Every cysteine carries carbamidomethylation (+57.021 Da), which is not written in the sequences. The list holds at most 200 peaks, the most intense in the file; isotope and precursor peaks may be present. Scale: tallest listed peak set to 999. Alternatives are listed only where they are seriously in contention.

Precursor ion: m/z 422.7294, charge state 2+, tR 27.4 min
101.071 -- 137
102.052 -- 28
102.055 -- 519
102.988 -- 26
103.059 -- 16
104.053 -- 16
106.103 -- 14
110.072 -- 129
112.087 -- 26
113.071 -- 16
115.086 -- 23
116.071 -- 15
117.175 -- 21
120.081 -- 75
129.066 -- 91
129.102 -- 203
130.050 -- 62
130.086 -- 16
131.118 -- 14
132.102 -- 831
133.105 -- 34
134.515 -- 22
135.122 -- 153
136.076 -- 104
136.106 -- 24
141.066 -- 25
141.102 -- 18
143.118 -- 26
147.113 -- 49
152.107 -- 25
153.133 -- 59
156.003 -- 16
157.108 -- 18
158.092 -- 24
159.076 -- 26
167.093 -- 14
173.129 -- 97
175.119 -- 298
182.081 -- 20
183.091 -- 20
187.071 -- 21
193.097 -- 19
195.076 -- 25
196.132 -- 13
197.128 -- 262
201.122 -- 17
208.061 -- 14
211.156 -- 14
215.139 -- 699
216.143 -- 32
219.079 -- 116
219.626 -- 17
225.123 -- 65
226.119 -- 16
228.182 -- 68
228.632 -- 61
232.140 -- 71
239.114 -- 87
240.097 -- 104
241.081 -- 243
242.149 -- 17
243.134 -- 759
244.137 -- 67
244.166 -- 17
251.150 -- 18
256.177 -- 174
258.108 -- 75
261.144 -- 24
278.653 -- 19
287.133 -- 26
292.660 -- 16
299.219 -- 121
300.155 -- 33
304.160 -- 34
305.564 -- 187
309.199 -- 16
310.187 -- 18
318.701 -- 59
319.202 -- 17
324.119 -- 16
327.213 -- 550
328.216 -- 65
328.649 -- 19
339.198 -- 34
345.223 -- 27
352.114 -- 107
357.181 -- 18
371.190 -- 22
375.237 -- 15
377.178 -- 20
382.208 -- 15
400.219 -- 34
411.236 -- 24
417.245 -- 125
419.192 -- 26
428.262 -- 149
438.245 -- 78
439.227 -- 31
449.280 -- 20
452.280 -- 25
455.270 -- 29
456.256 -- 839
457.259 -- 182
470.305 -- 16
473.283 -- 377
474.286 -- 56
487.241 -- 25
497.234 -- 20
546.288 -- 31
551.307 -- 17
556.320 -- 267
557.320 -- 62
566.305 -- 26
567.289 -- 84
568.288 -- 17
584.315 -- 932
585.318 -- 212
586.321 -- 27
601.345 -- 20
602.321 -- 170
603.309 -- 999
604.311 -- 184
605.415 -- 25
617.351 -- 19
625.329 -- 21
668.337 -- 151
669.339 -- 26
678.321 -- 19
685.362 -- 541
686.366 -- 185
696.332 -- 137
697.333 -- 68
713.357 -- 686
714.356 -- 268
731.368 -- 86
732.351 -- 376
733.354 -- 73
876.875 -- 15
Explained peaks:
mz,ion
101.071,Imm-Q
102.055,Imm-E
103.059,Imm-E M+1
112.087,Imm-R-NH3
132.102,y(1)+
133.105,y(1)+ M+1
219.626,b(4)-H2O++
228.182,a(2)+
228.632,b(4)++
243.134,y(2)-H2O+
244.137,y(2)-H2O+ M+1
256.177,b(2)+
261.144,y(2)+
292.660,b(5)++
299.219,a(3)+
300.155,int(VAE)
310.187,b(3)-NH3+
327.213,b(3)+
328.216,b(3)+ M+1
357.181,b(6)++
371.190,y(3)-H2O+
428.262,a(4)+
438.245,b(4)-H2O+
439.227,b(4)-NH3+
456.256,b(4)+
457.259,b(4)+ M+1
556.320,a(5)+
557.320,a(5)+ M+1
566.305,b(5)-H2O+
567.289,b(5)-NH3+
568.288,b(5)-NH3+ M+1
584.315,b(5)+
585.318,b(5)+ M+1
586.321,b(5)+ M+2
685.362,a(6)+
686.366,a(6)+ M+1
696.332,b(6)-NH3+
697.333,b(6)-NH3+ M+1
713.357,b(6)+
714.356,b(6)+ M+1
Interpretation: RVAEQEL 95%
Mass error: -0.9 ppm
Explained intensity: 53%
Bonds covered: 5 of 6
Species: Mus musculus
Precursor neutral mass: 843.444 Da
Cleavage: one end was not made by the enzyme
Order not fixed by the main ion series: R1-V2

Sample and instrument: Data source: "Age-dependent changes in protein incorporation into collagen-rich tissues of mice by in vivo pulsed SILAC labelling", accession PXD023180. Derived from Mus musculus. The protease used was trypsin. The experiment used HCD for fragmentation.